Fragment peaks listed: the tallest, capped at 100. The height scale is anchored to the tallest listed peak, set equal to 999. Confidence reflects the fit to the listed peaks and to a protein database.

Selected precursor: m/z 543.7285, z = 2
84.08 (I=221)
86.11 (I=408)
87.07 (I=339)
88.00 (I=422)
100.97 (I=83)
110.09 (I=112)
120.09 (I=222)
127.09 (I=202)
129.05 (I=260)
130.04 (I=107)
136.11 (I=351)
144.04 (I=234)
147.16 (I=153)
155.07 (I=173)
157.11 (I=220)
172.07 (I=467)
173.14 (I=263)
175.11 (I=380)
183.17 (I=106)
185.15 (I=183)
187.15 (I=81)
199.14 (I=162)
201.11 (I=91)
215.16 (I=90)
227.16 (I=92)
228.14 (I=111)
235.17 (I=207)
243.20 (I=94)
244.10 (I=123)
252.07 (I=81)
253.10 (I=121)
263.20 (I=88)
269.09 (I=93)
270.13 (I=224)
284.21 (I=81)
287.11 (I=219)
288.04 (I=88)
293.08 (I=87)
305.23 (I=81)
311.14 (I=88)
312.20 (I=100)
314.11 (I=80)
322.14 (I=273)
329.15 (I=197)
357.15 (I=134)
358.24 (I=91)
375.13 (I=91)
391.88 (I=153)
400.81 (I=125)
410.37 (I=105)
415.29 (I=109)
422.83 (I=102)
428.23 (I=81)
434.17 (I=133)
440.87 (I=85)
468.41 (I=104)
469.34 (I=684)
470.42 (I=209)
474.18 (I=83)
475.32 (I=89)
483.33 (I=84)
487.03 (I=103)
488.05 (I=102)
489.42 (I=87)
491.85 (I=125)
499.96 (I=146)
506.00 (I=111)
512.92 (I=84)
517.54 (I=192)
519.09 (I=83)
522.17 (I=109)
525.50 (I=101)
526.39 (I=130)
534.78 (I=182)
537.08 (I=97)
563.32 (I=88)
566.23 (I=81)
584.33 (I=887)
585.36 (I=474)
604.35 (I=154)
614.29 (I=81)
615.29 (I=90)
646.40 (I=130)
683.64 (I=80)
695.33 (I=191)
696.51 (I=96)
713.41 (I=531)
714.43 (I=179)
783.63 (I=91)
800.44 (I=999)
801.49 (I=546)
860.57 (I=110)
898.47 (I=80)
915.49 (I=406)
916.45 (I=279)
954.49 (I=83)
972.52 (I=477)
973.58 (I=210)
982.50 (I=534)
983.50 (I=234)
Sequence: NGDSEDFFR
Probability correct: 0.99
Lower-ranked matches: nothing close
Modifications: none | Calculated monoisotopic mass: 1085.4414 Da | Mass error: +1.0 ppm
Identified fragments: y1 +R (175.11), y2 +F (322.14), y3 +F (469.34), y4 +D (584.33), y5 +E (713.41), y6 +S (800.44), y7 +D (915.49), y8 +G (972.52), b2 +NG (172.07), b3 +D (287.11), y2-NH3 (305.23), y7-NH3 (898.47), y8-H2O (954.49), b2-NH3 (155.07), b3-H2O (269.09), b3-NH3 (270.13), b4-NH3 or y5(2+) (357.15), precursor-H2O(2+) (534.78), imm(F) (120.09), y3 isotope (470.42), y5 isotope (714.43), y6 isotope (801.49), y7 isotope (916.45), y8 isotope (973.58)

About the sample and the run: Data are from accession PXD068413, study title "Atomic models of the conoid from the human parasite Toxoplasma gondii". Sample origin: Toxoplasma gondii. The digest was prepared with trypsin. Run on Orbitrap Eclipse. Fragment masses are of low resolution, good to about 0.5 m/z.